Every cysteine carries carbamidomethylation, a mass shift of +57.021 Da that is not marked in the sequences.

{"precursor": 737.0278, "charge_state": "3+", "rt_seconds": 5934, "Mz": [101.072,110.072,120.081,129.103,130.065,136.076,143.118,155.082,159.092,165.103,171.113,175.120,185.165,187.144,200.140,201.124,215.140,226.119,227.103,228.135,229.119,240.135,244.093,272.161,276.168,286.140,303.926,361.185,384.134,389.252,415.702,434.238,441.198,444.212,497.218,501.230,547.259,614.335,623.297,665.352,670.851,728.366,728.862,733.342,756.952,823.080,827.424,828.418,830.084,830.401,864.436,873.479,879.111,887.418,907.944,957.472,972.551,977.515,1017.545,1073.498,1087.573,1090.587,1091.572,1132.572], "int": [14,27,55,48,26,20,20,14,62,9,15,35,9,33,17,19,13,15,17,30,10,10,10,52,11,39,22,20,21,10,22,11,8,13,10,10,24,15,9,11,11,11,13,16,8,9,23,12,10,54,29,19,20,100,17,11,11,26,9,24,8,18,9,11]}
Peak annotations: 175.120: y1+, 361.185: y3+, 547.259: y4+, 733.342: y5+, 830.401: y6+, 415.702: y6++, 887.418: y7+, 444.212: y7++, 1073.498: y8+, 215.140: b2+, 187.144: a2+, 136.076: immonium Y, 159.092: immonium W
Potential peptides:
* TIKYWTAANSWGPWWGER - 0.90
Modified residues: none | Molecular formula: C106H141N27O26 | Calculated mass: 2208.0541 Da | Matched intensity: 33% | Backbone bonds with an ion: 8 of 17 | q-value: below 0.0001 | Protein match: Tubulointerstitial nephritis antigen-like (Tinagl1, Q99JR5) | Protein positions: 416-433 | Protein's organism: Mus musculus | Measured neutral mass: 2208.062 Da
Apparently also in the isolation window: DMHLLSCLESLR, 2+, precursor 737.36. Ions: 384.134: b3+, 497.218: b4+, 977.515: y8+, 1090.587: y9+

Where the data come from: Sample: Mus musculus. Sample conditions: genotype: wild type; health: healthy. The proteins were cleaved with trypsin. Instrument: Q Exactive HF-X (fragmentation by HCD).